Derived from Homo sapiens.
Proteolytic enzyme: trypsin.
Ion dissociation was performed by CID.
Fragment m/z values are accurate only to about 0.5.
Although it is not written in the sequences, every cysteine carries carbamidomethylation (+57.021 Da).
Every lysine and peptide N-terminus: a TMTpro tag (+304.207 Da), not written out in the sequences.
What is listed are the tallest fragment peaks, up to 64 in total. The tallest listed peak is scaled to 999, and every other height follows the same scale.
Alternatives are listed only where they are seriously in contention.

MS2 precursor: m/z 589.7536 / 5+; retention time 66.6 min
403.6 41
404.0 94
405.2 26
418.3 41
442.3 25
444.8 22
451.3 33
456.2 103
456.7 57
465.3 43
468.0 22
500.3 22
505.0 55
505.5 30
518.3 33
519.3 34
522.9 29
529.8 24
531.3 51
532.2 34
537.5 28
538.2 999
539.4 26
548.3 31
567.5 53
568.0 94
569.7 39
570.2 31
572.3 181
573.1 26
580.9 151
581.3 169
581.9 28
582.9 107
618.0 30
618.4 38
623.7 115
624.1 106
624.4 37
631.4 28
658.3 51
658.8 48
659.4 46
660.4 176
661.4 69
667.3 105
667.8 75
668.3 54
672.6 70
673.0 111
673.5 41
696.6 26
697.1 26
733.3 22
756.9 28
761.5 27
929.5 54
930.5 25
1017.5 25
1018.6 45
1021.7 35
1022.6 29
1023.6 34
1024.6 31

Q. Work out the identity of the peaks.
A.
451.3 y1 +K
548.3 y2 +P
538.2 y9³⁺
581.3 y10³⁺ +E
623.7 y11³⁺ +Q
673.0 y12³⁺ +F
418.3 b1 +I
660.4 b3 +LE
929.5 b6 +PTA
667.3 b9²⁺ +FQE
661.4 b3 isotope
930.5 b6 isotope

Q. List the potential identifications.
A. ILEPTAFQEPPPKPSRPK (0.99)

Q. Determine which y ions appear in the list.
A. y1, y2, y9, y10, y11 and y12.